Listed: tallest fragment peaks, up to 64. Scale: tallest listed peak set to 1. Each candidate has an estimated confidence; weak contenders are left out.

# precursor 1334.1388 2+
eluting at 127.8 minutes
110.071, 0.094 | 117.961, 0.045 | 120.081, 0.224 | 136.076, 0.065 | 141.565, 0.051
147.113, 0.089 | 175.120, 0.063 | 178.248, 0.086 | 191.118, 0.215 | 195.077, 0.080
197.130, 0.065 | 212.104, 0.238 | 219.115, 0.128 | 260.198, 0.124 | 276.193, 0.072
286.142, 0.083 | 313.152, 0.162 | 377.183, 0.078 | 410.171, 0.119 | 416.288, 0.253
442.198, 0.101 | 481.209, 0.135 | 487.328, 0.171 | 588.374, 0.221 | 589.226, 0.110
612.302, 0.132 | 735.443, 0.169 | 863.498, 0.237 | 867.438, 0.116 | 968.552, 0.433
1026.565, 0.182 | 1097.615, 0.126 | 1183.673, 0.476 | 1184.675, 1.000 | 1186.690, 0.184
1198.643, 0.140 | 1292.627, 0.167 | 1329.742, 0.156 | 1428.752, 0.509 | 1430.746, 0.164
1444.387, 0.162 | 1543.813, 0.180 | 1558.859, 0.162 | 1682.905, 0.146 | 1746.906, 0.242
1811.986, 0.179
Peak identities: y1 +K 147.113; y2 +L 260.198; y4 +GV 416.288; y5 +A 487.328; y6 +T 588.374; y7 +F 735.443; y8 +Q 863.498; y9 +Y 1026.565; y10 +A 1097.615; y11 +T 1198.643; y13 +TE 1428.752; b2 +AF 219.115; b4 +FD 481.209; a2 191.118; int PNT 313.152; int QFT 377.183; int FFD 410.171; int PNTE 442.198; int PNTEM(+15.99) 589.226; Imm-F 120.081; Imm-Y 136.076
Sequence: AFFDPNTEM(+15.99)GLTETAYQFTAGVLK (99%)
Modified residues: oxidation on M9 | Molecular formula: C121H179N27O39S | Monoisotopic mass: 2666.2574 Da | Mass error: +2.1 ppm | Intensity explained: 43% | Cleavages seen: 13 of 23

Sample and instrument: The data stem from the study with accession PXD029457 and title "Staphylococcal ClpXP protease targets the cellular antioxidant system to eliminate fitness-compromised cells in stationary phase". This sample is of Staphylococcus aureus origin. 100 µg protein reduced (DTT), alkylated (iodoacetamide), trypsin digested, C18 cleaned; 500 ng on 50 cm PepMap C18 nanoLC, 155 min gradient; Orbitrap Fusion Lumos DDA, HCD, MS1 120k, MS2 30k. Proteolysis was carried out with trypsin. Instrument for these spectra: Orbitrap Fusion Lumos.